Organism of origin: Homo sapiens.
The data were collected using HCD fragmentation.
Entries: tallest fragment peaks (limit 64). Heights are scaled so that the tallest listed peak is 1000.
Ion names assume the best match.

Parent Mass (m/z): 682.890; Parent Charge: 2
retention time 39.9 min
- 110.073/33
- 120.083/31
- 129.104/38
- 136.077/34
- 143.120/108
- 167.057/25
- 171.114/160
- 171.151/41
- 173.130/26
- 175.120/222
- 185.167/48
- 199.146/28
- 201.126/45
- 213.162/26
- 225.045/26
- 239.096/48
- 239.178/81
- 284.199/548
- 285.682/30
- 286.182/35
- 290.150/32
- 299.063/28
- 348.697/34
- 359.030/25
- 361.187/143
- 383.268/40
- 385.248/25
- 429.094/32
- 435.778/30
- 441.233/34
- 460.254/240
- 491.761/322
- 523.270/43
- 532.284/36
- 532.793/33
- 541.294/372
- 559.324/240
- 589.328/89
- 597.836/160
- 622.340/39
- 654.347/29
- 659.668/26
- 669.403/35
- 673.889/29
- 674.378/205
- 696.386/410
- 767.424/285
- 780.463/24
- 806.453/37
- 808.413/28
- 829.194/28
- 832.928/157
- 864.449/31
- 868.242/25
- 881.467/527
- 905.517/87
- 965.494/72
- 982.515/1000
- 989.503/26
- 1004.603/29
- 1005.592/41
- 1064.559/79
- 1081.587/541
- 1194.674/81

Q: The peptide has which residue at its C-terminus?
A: That is arginine (R).

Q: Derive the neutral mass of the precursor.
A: 1363.765 Da, obtained as 2 × (m/z − 1.00728).

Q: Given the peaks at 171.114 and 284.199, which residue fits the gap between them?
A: The two peaks differ by 113.085; this matches leucine or isoleucine (L/I), residue mass 113.084.

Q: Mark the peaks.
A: {"110.073": "imm H", "143.120": "a2", "171.114": "b2", "171.151": "int(VV-CO)", "173.130": "int(VT-CO)", "175.120": "y1", "185.167": "int(IV-CO)", "199.146": "int(VV)", "201.126": "int(VT)", "213.162": "int(IV)", "284.199": "b3", "290.150": "y2", "348.697": "y6++", "361.187": "y3", "383.268": "b4", "441.233": "y8++", "460.254": "y4", "491.761": "y9++", "532.284": "y10-H2O++", "541.294": "y10++", "559.324": "y5", "589.328": "y11-NH3++", "597.836": "y11++", "669.403": "b7", "673.889": "prec-H2O++", "674.378": "prec-NH3++", "696.386": "y6", "767.424": "y7", "806.453": "b8", "864.449": "y8-NH3", "881.467": "y8", "905.517": "b9", "965.494": "y9-NH3", "982.515": "y9", "1004.603": "b10", "1064.559": "y10-NH3", "1081.587": "y10", "1194.674": "y11"}

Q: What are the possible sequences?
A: GLIVTNAHVVADR
Assignment confidence: 0.99

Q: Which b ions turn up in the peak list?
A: b2, b3, b4, b7, b8, b9 and b10.

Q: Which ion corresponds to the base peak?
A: The peak at m/z 982.515 belongs to y9, i.e. the last 9 residues (TNAHVVADR), charge 1+.